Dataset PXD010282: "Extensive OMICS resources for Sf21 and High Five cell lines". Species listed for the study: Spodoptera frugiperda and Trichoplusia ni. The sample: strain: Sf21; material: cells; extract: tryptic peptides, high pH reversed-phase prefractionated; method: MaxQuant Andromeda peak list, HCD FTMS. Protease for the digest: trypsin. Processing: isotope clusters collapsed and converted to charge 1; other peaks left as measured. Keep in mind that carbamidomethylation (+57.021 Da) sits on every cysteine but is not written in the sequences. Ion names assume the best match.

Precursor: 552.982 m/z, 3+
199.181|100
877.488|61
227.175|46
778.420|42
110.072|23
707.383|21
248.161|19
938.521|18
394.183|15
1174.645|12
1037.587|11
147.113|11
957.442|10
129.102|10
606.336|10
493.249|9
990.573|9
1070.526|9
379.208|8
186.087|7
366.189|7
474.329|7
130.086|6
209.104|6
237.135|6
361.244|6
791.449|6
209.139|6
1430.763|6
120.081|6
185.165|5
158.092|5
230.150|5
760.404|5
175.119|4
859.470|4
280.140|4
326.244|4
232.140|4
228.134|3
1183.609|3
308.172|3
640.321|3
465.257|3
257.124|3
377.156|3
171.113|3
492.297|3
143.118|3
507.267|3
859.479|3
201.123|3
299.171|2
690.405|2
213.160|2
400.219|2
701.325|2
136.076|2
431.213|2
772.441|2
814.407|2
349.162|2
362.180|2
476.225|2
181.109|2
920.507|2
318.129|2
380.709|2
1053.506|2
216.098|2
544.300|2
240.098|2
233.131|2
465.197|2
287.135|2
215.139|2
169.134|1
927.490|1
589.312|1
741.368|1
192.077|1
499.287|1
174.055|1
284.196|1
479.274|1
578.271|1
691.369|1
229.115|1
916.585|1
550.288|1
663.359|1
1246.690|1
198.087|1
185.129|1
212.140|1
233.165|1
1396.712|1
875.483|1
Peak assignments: 147.113 y1 +K, 248.161 y2 +T, 361.244 y3 +L, 474.329 y4 +L, 690.405 y6 +TD, 791.449 y7 +T, 938.521 y8 +F, 1037.587 y9 +V, 1174.645 y10 +H, 1430.763 y13 +NAA, 227.175 b2 +LI, 1183.609 b11, 129.102 y1-H2O, 130.086 y1-NH3, 230.150 y2-H2O, 920.507 y8-H2O, 199.181 a2, 158.092 internal NA-CO, 181.109 internal AH-CO, 186.087 internal NA, 209.104 internal AH, 209.139 internal HV-CO, 215.139 internal LT, 228.134 internal IN, 237.135 internal HV, 257.124 internal NAA, 280.140 internal AAH, 299.171 internal INA, 308.172 internal AHV, 318.129 internal TTD, 379.208 internal AAHV, 394.183 internal NAAH, 431.213 internal TTDL, 465.197 internal FTTD, 110.072 immonium H, 120.081 immonium F
Possible peptides:
1) LINAAHVFTTDLLTK, probability 0.99
Calculated mass: 1655.9247 Da
Intensity explained: 57%
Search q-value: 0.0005
From protein: AFG3-like protein 2 (LOC118277864, A0A2H1WV73)
Precursor neutral mass: 1655.924 Da
Specificity: one end was not made by the enzyme
Residues whose order the peaks leave open: N3-A5, T10-D11